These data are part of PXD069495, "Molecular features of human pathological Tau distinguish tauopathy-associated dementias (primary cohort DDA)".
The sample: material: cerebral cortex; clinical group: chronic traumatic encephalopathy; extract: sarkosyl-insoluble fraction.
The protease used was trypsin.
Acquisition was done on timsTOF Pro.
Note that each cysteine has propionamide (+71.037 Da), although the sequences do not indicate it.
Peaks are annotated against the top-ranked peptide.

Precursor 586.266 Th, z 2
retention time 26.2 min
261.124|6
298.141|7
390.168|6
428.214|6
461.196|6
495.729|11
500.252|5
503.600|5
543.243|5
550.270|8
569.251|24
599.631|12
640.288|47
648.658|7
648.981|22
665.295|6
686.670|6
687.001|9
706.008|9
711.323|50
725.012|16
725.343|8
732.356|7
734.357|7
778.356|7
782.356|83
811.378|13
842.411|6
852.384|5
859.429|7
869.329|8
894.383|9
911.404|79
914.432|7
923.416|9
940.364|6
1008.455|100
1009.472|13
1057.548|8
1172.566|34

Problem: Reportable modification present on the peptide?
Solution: Modifications to report: none.

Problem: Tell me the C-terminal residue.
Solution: Arginine, symbol R.

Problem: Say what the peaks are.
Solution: 261.12 is b2, 298.14 is internal-PEA, 390.17 is b3, 461.20 is b4, 495.73 is y9-18(2+), 569.25 is y4, 640.29 is y5, 711.32 is y6, 782.36 is y7, 894.38 is y8-17, 911.40 is y8, 1008.46 is y9

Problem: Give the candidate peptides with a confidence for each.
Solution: YPEAAACYGR 99%